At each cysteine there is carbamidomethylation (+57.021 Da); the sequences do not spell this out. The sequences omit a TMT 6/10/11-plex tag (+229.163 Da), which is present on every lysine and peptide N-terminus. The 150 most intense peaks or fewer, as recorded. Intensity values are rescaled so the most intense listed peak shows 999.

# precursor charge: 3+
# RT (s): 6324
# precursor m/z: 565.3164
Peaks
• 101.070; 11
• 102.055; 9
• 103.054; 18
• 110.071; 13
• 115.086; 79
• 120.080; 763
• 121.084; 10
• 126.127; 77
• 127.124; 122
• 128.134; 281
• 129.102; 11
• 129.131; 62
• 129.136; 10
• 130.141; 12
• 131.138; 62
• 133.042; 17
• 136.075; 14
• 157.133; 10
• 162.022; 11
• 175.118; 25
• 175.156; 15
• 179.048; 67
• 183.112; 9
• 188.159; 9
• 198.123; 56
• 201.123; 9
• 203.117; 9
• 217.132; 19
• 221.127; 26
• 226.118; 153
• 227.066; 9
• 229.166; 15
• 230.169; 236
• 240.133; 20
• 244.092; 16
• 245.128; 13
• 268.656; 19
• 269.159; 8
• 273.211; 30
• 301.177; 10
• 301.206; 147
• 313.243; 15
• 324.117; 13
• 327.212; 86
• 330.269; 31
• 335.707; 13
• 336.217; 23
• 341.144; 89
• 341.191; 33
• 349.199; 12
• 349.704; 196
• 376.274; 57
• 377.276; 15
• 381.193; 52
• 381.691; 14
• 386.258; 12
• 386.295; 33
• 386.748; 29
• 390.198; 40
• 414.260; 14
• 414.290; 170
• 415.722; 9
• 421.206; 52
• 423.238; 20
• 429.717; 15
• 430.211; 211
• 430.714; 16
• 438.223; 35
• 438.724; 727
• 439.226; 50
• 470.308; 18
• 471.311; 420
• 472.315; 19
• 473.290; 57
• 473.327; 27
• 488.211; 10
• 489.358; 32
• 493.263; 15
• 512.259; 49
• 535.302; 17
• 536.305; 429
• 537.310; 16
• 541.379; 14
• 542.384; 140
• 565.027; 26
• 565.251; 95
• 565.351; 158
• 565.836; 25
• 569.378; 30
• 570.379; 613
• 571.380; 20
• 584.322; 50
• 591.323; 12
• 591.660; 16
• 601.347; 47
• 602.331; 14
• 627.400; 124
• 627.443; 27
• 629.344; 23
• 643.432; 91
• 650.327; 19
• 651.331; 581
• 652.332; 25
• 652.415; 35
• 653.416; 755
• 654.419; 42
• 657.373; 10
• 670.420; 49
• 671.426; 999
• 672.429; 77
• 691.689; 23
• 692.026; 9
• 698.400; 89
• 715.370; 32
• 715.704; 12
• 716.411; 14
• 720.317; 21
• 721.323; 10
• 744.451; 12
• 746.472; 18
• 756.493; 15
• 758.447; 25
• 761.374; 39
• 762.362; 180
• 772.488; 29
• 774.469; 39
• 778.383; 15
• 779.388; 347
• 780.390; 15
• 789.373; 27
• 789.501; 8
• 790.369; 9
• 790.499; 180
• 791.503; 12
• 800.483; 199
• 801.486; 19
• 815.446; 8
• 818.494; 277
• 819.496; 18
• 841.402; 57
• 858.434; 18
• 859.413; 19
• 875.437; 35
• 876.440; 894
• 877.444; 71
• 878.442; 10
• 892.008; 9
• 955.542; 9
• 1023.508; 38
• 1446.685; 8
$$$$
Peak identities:
immonium Q	101.070
immonium F	120.080
immonium F isotope	121.084
reporter	126.127
reporter	127.124
reporter	128.134
reporter	129.131
reporter	129.136
reporter	130.141
reporter	131.138
immonium C(cam)	133.042
y(1)+	179.048
int. VT-H2O	183.112
int. PQ-CO	198.123
int. VT	201.123
int. FP-CO	217.132
int. PQ	226.118
cleaved tag	230.169
int. QD	244.092
int. FP	245.128
y(2)++	268.656
y(2)++ isotope	269.159
a(1)+	273.211
b(1)+	301.206
int. PQD	341.144
y(4)-H2O++	381.193
a(2)+	386.295
y(4)++	390.198
b(2)+	414.290
y(5)-H2O++	429.717
y(5)-NH3++	430.211
y(5)-NH3++ isotope	430.714
y(5)++	438.724
y(5)++ isotope	439.226
b(3)+	471.311
b(3)+ isotope	472.315
int. DK	473.290
int. FPQD	488.211
y(6)++	512.259
y(2)+	536.305
y(2)+ isotope	537.310
a(4)+	542.384
b(4)+	570.379
b(4)+ isotope	571.380
int. QDK	601.347
a(5)+	643.432
y(3)+	651.331
y(3)+ isotope	652.332
b(5)-H2O+	653.416
b(5)-H2O+ isotope	654.419
b(5)+	671.426
b(5)+ isotope	672.429
int. PQDK	698.400
b(10)++	758.447
y(4)-H2O+	761.374
y(4)-NH3+	762.362
y(4)+	779.388
y(4)+ isotope	780.390
a(6)+	790.499
a(6)+ isotope	791.503
b(6)-H2O+	800.483
b(6)-H2O+ isotope	801.486
b(6)+	818.494
b(6)+ isotope	819.496
y(5)-H2O+	858.434
y(5)-NH3+	859.413
y(5)+	876.440
y(5)+ isotope	877.444
y(5)+ 2nd isotope	878.442
y(6)+	1023.508
Interpretation: AIGVTFPQDKC
Probability: 99%
Monoisotopic mass: 1692.9275 Da
Cleavages seen: 10 of 10
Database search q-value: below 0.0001
Organism: Felis catus
Order not shown by the fragments: none

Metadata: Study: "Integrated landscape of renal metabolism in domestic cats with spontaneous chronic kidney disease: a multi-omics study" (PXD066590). Derived from Felis catus. Digestion enzyme: trypsin. Instrument used: Orbitrap Fusion Lumos.